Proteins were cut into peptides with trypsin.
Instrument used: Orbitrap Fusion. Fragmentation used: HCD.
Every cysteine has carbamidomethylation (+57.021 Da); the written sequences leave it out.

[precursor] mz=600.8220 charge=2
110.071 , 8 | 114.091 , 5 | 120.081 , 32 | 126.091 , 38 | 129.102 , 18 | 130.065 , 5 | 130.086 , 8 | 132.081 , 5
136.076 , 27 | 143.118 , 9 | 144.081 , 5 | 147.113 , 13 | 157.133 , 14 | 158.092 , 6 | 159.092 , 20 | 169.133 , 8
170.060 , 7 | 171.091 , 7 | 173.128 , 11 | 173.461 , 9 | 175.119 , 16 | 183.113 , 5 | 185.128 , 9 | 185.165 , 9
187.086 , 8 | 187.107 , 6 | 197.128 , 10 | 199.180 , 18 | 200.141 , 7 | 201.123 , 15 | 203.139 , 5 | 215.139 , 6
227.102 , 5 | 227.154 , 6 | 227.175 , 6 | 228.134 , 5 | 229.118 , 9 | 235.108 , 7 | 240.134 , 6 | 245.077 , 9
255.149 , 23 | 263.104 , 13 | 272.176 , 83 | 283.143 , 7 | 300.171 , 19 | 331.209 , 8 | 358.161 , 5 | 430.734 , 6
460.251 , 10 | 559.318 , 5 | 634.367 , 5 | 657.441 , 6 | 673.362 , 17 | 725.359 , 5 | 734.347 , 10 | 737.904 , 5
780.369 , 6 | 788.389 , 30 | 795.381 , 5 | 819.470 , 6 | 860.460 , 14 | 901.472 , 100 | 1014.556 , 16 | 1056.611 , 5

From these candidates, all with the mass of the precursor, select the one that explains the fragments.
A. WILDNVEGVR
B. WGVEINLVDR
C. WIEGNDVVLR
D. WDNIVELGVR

A
b and y ion matches: 9 for A, 2 for B, 4 for C and 3 for D.

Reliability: almost certain
Identified fragments: {"y8": 901.472, "a2": 272.176, "y7": 788.389, "Imm-W": 159.092, "b2": 300.171, "y6": 673.362, "y9": 1014.556, "y1": 175.119, "y4": 460.251, "y3": 331.209, "y1-NH3": 158.092, "y5": 559.318}